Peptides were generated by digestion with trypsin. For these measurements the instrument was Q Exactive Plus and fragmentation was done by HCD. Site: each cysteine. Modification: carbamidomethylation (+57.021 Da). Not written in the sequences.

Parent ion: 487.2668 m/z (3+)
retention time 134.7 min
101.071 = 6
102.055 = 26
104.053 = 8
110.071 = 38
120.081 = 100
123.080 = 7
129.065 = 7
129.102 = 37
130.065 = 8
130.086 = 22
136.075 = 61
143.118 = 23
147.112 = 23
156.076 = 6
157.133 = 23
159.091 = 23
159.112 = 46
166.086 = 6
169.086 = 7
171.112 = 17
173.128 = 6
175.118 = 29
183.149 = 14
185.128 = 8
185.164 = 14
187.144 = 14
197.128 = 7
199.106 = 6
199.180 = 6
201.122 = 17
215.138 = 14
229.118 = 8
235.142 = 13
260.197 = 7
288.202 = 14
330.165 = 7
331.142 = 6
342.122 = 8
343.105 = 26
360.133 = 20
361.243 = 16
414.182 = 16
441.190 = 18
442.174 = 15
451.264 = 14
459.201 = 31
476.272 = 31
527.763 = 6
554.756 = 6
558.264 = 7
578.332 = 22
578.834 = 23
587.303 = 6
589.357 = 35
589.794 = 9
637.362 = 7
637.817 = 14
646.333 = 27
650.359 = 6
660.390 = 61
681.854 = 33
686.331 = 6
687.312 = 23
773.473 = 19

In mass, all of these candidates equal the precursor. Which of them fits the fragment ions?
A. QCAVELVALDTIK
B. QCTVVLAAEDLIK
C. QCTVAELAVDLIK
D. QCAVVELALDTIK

Option: D; peptide: QCAVVELALDTIK.

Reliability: 0.85
Other possibilities: QCAVLDLALDTIK, 0.15
Fragment annotation under the best match:
ion	m/z
a1	101.071
imm(E)	102.055
y1-H2O	129.102
y1-NH3	130.086
y1	147.112
y2	260.197
internal LDT	330.165
internal CAV	331.142
b3-H2O	342.122
b3-NH3	343.105
b3	360.133
y3	361.243
b4-H2O	441.190
b4-NH3	442.174
b4	459.201
y4	476.272
b5	558.264
y5	589.357
y6	660.390
b6	687.312
y7	773.473